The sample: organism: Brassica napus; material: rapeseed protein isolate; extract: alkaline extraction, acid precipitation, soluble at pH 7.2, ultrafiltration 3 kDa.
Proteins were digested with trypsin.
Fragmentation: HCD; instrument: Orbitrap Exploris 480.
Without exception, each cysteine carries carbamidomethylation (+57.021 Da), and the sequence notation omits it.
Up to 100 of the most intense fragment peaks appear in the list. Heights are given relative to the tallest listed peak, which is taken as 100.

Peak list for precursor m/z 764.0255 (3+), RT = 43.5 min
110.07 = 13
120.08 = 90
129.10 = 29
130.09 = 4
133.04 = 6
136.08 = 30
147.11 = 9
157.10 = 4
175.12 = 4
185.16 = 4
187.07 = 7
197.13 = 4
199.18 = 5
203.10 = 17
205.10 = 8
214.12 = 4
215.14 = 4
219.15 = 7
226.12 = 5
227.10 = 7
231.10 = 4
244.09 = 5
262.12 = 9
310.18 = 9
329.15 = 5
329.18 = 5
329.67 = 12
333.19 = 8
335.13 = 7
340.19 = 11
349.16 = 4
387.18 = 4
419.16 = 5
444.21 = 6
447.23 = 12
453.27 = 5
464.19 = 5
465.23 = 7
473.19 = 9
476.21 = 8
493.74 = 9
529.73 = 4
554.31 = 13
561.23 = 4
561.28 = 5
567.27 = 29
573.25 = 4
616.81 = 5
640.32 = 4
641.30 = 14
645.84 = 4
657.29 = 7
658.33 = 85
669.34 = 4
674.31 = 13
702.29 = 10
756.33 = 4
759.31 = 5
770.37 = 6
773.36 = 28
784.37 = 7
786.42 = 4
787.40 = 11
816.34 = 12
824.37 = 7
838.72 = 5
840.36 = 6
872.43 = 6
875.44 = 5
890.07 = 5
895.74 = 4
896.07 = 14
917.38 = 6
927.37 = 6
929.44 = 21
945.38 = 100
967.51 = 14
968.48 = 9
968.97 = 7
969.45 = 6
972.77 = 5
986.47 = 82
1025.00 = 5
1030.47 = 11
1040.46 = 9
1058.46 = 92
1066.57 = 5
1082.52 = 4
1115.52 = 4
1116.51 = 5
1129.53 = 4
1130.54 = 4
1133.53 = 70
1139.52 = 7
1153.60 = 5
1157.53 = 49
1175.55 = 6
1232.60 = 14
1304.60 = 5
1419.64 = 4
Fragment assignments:
945.38 → b9
1058.46 → b10
120.08 → F immonium
658.33 → y5
986.47 → y9
1133.53 → y10
1157.53 → b11
136.08 → Y immonium
567.27 → y10^2+
129.10 → y1-H2O
773.36 → y6
929.44 → y8
1232.60 → y11
641.30 → y5-NH3
110.07 → H immonium
816.34 → b8
447.23 → y3
329.67 → y5^2+
1030.47 → a10
702.29 → b6
310.18 → y2
262.12 → internal FGG
473.19 → b9^2+
493.74 → y9^2+
1040.46 → b10-H2O
147.11 → y1
205.10 → internal FG
465.23 → y8^2+
1139.52 → b11-H2O
187.07 → internal EG
872.43 → y7
969.45 → y9-NH3
917.38 → a9
444.21 → b4
927.37 → b9-H2O
1116.51 → y10-NH3
616.81 → y11^2+
244.09 → internal EGG
759.31 → b7
1304.60 → b12
329.15 → internal GGVD
464.19 → b9-H2O^2+
329.18 → b3
561.28 → y4
349.16 → internal PNH
529.73 → b10^2+
214.12 → internal GGV
130.09 → y1-NH3
573.25 → b5
756.33 → y6-NH3
1115.52 → y10-H2O
387.18 → y6^2+
1130.54 → a11 13C
1129.53 → a11
157.10 → internal GV
Top candidate: KAEDEEGGELVFGGVDPNHYK, very high
Modifications: none
Error: -0.1 ppm
Share of listed intensity explained: 77%
Backbone bonds with an ion: 18 of 20
Protein: (rape) hypothetical protein (BnaA09g47450D, A0A078HBF3)
Position in protein: 336-356
Protein's organism: Brassica napus
Residues whose order the peaks leave open: K1-E3